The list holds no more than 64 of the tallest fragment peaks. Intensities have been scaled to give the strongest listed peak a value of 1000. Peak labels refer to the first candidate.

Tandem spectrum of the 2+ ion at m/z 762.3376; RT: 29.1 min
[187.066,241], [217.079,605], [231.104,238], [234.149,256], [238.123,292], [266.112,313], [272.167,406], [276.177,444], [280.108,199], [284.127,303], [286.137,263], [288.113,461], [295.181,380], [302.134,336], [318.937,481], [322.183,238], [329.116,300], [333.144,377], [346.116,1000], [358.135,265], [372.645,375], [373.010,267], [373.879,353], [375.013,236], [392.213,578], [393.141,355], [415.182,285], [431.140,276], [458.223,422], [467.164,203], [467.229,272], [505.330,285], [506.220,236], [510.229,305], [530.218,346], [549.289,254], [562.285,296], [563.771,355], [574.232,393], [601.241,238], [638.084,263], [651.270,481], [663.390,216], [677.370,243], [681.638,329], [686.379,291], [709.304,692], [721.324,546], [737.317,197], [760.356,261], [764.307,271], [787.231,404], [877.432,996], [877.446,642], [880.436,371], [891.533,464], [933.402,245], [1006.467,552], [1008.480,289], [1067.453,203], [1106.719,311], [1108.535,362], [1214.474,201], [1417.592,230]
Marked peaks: 217.08: b2 | 234.15: y2 | 392.21: y4 | 721.32: y7 | 877.43: y9 | 1006.47: y10
Potential peptides: {"TDEATEGVEEAASSK": 0.90}
PTMs: none | Precursor error: -1.9 ppm | Cleavages seen: 6 of 14 | Measured neutral mass: 1522.661 Da

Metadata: The material is from Rattus norvegicus. Conditions of this sample: strain: Sprague-Dawley; material: liver tissue. The proteins underwent trypsin digestion. The mass spectrometer was impact II.